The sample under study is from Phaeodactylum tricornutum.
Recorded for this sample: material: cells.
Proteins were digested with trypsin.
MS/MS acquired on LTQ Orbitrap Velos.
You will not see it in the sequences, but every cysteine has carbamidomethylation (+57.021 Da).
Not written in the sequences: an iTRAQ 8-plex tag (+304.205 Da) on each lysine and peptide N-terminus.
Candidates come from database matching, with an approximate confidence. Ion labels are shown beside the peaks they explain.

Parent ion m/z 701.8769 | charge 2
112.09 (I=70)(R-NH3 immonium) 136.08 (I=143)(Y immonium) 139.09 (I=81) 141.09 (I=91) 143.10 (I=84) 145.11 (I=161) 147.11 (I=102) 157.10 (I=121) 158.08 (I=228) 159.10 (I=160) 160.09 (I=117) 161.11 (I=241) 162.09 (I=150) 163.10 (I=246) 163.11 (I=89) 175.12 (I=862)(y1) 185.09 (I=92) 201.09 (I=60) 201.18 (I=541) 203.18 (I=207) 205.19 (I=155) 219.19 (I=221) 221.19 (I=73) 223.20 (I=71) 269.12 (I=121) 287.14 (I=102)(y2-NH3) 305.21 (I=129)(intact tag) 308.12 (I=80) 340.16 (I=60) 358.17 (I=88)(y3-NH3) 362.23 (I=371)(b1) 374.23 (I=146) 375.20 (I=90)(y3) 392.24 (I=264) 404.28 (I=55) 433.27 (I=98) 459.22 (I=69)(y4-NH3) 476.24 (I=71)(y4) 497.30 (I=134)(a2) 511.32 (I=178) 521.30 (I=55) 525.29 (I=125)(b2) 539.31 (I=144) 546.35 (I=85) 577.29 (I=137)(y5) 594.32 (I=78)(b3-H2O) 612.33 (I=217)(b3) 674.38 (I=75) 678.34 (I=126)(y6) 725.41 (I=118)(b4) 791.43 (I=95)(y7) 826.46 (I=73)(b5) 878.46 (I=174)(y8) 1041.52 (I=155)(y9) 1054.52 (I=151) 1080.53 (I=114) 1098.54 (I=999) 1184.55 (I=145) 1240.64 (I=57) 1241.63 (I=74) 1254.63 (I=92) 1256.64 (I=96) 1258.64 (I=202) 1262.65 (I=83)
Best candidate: GYSLTTTAER, 0.99
Modified residues: only the fixed ones; Precursor error: -1.0 ppm; Backbone bonds with an ion: 8 of 9; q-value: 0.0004; Order not shown by the fragments: A8-E9